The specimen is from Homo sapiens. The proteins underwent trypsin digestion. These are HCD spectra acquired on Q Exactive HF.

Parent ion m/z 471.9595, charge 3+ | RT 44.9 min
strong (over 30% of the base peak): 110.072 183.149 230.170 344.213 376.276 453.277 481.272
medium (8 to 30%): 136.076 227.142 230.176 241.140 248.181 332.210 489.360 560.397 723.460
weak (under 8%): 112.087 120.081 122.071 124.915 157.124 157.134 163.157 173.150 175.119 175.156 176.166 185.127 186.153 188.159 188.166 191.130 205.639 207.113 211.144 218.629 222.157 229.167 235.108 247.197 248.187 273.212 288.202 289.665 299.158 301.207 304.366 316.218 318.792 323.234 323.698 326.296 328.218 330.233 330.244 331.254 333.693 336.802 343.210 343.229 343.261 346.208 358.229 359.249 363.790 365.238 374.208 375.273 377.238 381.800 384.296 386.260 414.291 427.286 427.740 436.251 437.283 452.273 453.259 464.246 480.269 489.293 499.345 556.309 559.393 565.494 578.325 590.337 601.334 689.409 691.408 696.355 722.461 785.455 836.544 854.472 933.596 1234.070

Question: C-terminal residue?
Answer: K, that is, lysine.

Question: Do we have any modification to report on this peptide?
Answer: Yes. The peptide carries the following: a TMT 6/10/11-plex tag on the N-terminus and a TMT 6/10/11-plex tag on K8.

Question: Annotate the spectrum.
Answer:
481.27 b2
344.21 b1
230.17 cleaved tag
453.28 a2
376.28 y1
110.07 immonium H
183.15 PL-CO internal
489.36 y2
560.40 y3
723.46 y4
136.08 immonium Y
241.14 b2 2+
211.14 PL internal
316.22 a1
289.67 b3 2+
346.21 b4 2+
464.25 b2-NH3
207.11 YA-CO internal
185.13 AL internal
374.21 PLY internal
836.54 y5
157.13 AL-CO internal
235.11 YA internal
578.33 b3
691.41 b4
359.25 y1-NH3
427.74 b5 2+
854.47 b5
933.60 y6

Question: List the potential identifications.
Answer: [TMT6plex]-NHPLYALK[TMT6plex]
Conf.: near certain, 99%

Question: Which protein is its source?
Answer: DNA repair protein complementing XP-C cells (XPC, Q01831), residues 643 to 650.

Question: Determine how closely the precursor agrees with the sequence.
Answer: The theoretical value, m/z 471.9588, yields a relative error of +1.5 ppm.